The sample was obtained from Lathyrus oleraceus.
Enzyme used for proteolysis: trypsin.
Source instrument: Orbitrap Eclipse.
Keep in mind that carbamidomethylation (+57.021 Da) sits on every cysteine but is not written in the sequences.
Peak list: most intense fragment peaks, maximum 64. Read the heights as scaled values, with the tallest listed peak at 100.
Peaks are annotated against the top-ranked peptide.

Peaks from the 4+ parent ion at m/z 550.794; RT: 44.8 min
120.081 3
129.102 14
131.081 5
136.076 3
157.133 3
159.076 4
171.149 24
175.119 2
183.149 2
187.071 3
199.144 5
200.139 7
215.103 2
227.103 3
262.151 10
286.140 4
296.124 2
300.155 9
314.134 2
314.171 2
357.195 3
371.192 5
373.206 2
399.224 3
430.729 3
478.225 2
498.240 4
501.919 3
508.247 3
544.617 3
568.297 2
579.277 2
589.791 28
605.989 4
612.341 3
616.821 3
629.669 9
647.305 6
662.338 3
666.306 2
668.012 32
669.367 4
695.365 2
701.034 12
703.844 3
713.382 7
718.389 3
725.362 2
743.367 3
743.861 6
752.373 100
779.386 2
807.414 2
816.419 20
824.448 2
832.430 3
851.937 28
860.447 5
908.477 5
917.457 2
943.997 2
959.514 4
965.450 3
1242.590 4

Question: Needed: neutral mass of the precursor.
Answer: Take the m/z, subtract 1.00728, multiply what remains by 4, and you get 2199.147 Da.

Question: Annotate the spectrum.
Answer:
175.12,y1
262.15,y2
478.23,y4
579.28,y5
666.31,y6
779.39,y7
965.45,y9
589.79,y11²⁺
647.31,y12²⁺
703.84,y13²⁺
752.37,y14²⁺
501.92,y14³⁺
816.42,y15²⁺
544.62,y15³⁺
851.94,y16²⁺
568.30,y16³⁺
908.48,y17²⁺
605.99,y17³⁺
944.00,y18²⁺
629.67,y18³⁺
668.01,y19³⁺
701.03,y20³⁺
199.14,b2
314.17,b3
743.37,y14-H2O²⁺
743.86,y14-NH3²⁺
807.41,y15-H2O²⁺
171.15,a2
159.08,int. N(deam)A-CO
187.07,int. N(deam)A
200.14,int. AK
215.10,int. VN(deam)
286.14,int. VN(deam)A
300.16,int. N(deam)AL
371.19,int. N(deam)ALA
399.22,int. VN(deam)AL

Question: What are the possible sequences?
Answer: VVN(deam)ALAKPIDGRGEISTSESR
Assignment confidence: 99%
Other contenders: none in contention

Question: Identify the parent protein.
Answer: ATP synthase subunit alpha, chloroplastic (atpA, P08215, Pisum sativum), residues 108 to 128 (not unique: other genes encoding it, 2).

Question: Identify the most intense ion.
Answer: It is y14²⁺ at m/z 752.373: the last 14 residues (PIDGRGEISTSESR), charge 2+.

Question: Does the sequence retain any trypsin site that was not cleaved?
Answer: 1 missed, following R12.